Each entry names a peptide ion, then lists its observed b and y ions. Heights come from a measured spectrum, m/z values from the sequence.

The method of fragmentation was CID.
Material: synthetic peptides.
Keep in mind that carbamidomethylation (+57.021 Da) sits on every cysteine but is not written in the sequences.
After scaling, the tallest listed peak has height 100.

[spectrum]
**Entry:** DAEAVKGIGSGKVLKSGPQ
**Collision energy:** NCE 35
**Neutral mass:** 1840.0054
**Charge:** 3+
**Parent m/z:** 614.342
| m/z | intensità | assegnazione |
| :--- | :--- | :--- |
| 187.071 | 7 | b_2 |
| 244.129 | 13 | y_2 |
| 301.151 | 4 | y_3 |
| 315.184 | 1 | y_6++ |
| 316.114 | 14 | b_3 |
| 336.172 | 1 | b_7++ |
| 364.719 | 3 | y_7++ |
| 387.151 | 25 | b_4 |
| 388.183 | 13 | y_4 |
| 421.224 | 1 | b_9++ |
| 428.766 | 3 | y_8++ |
| 457.277 | 4 | y_9++ |
| 486.219 | 16 | b_5 |
| 493.251 | 1 | b_11++ |
| 500.793 | 12 | y_10++ |
| 516.278 | 24 | y_5 |
| 529.304 | 14 | y_11++ |
| 557.299 | 2 | b_12++ |
| 585.846 | 4 | y_12++ |
| 606.833 | 7 | b_13++ |
| 614.314 | 1 | b_6 |
| 614.356 | 1 | y_13++ |
| 629.362 | 67 | y_6 |
| 663.375 | 5 | b_14++ |
| 671.336 | 3 | b_7 |
| 678.404 | 47 | y_14++ |
| 727.938 | 49 | y_15++ |
| 728.430 | 100 | y_7 |
| 763.457 | 79 | y_16++ |
| 770.938 | 2 | b_16++ |
| 784.420 | 11 | b_8 |
| 799.449 | 13 | b_17++ |
| 827.978 | 43 | y_17++ |
| 841.441 | 5 | b_9 |
| 847.975 | 7 | b_18++ |
| 856.525 | 5 | y_8 |
| 863.497 | 1 | y_18++ |
| 913.547 | 4 | y_9 |
| 928.473 | 4 | b_10 |
| 985.495 | 5 | b_11 |
| 1000.579 | 1 | y_10 |
| 1057.600 | 4 | y_11 |
| 1113.590 | 6 | b_12 |
| 1170.684 | 1 | y_12 |
| 1212.658 | 1 | b_13 |
| 1227.706 | 2 | y_13 |
| 1325.742 | 1 | b_14 |
| 1355.801 | 1 | y_14 |

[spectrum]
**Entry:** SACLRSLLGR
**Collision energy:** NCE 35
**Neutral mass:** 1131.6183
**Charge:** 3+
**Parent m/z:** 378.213
| m/z | intensità | assegnazione |
| :--- | :--- | :--- |
| 159.076 | 12 | b_2 |
| 173.116 | 2 | y_3++ |
| 175.119 | 2 | y_1 |
| 229.658 | 1 | y_4++ |
| 232.140 | 5 | y_2 |
| 273.174 | 3 | y_5++ |
| 294.650 | 6 | b_5++ |
| 319.107 | 9 | b_3 |
| 338.166 | 1 | b_6++ |
| 345.224 | 15 | y_3 |
| 351.224 | 11 | y_6++ |
| 394.708 | 7 | b_7++ |
| 407.767 | 27 | y_7++ |
| 432.191 | 4 | b_4 |
| 451.250 | 5 | b_8++ |
| 458.309 | 6 | y_4 |
| 487.782 | 100 | y_8++ |
| 523.300 | 8 | y_9++ |
| 545.341 | 5 | y_5 |
| 588.292 | 1 | b_5 |
| 675.324 | 1 | b_6 |
| 701.442 | 1 | y_6 |
| 788.408 | 1 | b_7 |

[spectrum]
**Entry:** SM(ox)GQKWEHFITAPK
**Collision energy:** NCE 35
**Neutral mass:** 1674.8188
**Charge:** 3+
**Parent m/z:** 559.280
| m/z | intensità | assegnazione |
| :--- | :--- | :--- |
| 158.105 | 1 | y_3++ |
| 235.075 | 8 | b_2 |
| 244.166 | 13 | y_2 |
| 265.171 | 1 | y_5++ |
| 292.096 | 3 | b_3 |
| 315.203 | 4 | y_3 |
| 338.705 | 3 | y_6++ |
| 407.235 | 22 | y_7++ |
| 416.250 | 12 | y_4 |
| 420.155 | 5 | b_4 |
| 432.189 | 3 | b_7++ |
| 500.719 | 20 | b_8++ |
| 529.334 | 35 | y_5 |
| 548.250 | 18 | b_5 |
| 564.795 | 2 | y_9++ |
| 574.253 | 15 | b_9++ |
| 628.843 | 12 | y_10++ |
| 630.795 | 12 | b_10++ |
| 676.403 | 44 | y_6 |
| 681.319 | 14 | b_11++ |
| 692.872 | 6 | y_11++ |
| 716.838 | 45 | b_12++ |
| 721.383 | 100 | y_12++ |
| 734.329 | 4 | b_6 |
| 765.364 | 8 | b_13++ |
| 794.901 | 3 | y_13++ |
| 813.462 | 9 | y_7 |
| 863.372 | 12 | b_7 |
| 942.504 | 2 | y_8 |
| 1000.431 | 1 | b_8 |
| 1128.584 | 3 | y_9 |
| 1147.499 | 1 | b_9 |
| 1256.679 | 1 | y_10 |
| 1260.583 | 1 | b_10 |
| 1432.668 | 1 | b_12 |

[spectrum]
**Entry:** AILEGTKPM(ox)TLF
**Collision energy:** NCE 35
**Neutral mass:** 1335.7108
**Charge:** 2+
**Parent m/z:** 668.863
| m/z | intensità | assegnazione |
| :--- | :--- | :--- |
| 279.170 | 18 | y_2 |
| 298.213 | 23 | b_3 |
| 357.213 | 2 | b_7++ |
| 380.218 | 4 | y_3 |
| 427.228 | 30 | y_7++ |
| 427.255 | 30 | b_4 |
| 479.257 | 6 | b_9++ |
| 484.277 | 11 | b_5 |
| 527.253 | 4 | y_4 |
| 529.781 | 51 | b_10++ |
| 585.324 | 59 | b_6 |
| 586.323 | 100 | b_11++ |
| 624.306 | 97 | y_5 |
| 633.344 | 11 | y_11++ |
| 713.419 | 53 | b_7 |
| 752.401 | 39 | y_6 |
| 810.472 | 3 | b_8 |
| 853.449 | 22 | y_7 |
| 910.470 | 82 | y_8 |
| 957.507 | 11 | b_9 |
| 1039.513 | 38 | y_9 |
| 1058.555 | 43 | b_10 |
| 1152.597 | 16 | y_10 |
| 1171.639 | 9 | b_11 |
| 1265.681 | 1 | y_11 |

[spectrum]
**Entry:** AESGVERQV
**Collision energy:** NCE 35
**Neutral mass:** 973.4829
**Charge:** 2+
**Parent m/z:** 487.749
| m/z | intensità | assegnazione |
| :--- | :--- | :--- |
| 201.087 | 40 | b_2 |
| 246.145 | 5 | y_2 |
| 266.148 | 1 | y_4++ |
| 288.119 | 11 | b_3 |
| 315.682 | 4 | y_5++ |
| 344.193 | 1 | y_6++ |
| 345.140 | 3 | b_4 |
| 365.180 | 4 | b_7++ |
| 387.709 | 59 | y_7++ |
| 402.246 | 23 | y_3 |
| 429.209 | 54 | b_8++ |
| 444.209 | 31 | b_5 |
| 452.230 | 4 | y_8++ |
| 531.289 | 81 | y_4 |
| 573.251 | 8 | b_6 |
| 630.357 | 13 | y_5 |
| 687.378 | 27 | y_6 |
| 729.353 | 14 | b_7 |
| 774.410 | 100 | y_7 |
| 857.411 | 6 | b_8 |
| 903.453 | 1 | y_8 |

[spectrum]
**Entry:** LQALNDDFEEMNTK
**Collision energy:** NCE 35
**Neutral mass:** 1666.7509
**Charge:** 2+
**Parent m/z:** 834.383
| m/z | intensità | assegnazione |
| :--- | :--- | :--- |
| 242.150 | 7 | b_2 |
| 248.160 | 2 | y_2 |
| 313.187 | 21 | b_3 |
| 362.203 | 18 | y_3 |
| 426.271 | 10 | b_4 |
| 449.702 | 1 | y_7++ |
| 493.244 | 21 | y_4 |
| 507.216 | 2 | y_8++ |
| 540.314 | 7 | b_5 |
| 622.286 | 29 | y_5 |
| 655.341 | 11 | b_6 |
| 678.293 | 6 | y_11++ |
| 713.811 | 15 | y_12++ |
| 751.329 | 22 | y_6 |
| 770.368 | 40 | b_7 |
| 777.841 | 11 | y_13++ |
| 898.398 | 23 | y_7 |
| 917.436 | 6 | b_8 |
| 1013.424 | 28 | y_8 |
| 1046.479 | 12 | b_9 |
| 1128.451 | 37 | y_9 |
| 1175.521 | 12 | b_10 |
| 1242.494 | 71 | y_10 |
| 1306.562 | 9 | b_11 |
| 1355.578 | 33 | y_11 |
| 1420.605 | 5 | b_12 |
| 1426.615 | 100 | y_12 |
| 1521.653 | 7 | b_13 |